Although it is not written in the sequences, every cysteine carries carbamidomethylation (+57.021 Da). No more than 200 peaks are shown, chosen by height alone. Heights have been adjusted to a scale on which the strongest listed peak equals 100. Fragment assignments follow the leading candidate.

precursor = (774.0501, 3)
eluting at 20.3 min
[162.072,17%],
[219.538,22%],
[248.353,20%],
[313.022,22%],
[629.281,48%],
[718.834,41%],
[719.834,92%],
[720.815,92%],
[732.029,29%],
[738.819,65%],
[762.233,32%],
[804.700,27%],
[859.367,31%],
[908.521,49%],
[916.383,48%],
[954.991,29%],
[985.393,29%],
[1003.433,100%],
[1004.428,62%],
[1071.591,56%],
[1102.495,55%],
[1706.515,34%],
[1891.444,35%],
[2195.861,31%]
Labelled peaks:
629.281: y5
859.367: y7
908.521: b9
916.383: y8
1003.433: y9
1004.428: y9 iso1
1071.591: b10
1102.495: y10
ID: VKLDQAGPVYFVSGTEGHCQK
Confidence in the match: fairly high
Modified residues: only the fixed ones
Chemical formula: C102H158N28O32S
Monoisotopic mass: 2319.1318 Da
Intensity explained: 42%
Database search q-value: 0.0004

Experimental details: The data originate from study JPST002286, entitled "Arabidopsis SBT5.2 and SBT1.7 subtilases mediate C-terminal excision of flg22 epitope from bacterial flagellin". Recorded for this sample: organism: Arabidopsis thaliana; strain: Columbia; material: native 2D gel piece of submerged culture medium; genotype: wild type; medium: B5 liquid medium with 1% sucrose; extract: in-gel Lys-C/trypsin digest. Proteolytic enzyme: trypsin. Data were collected with HCD fragmentation on Q Exactive.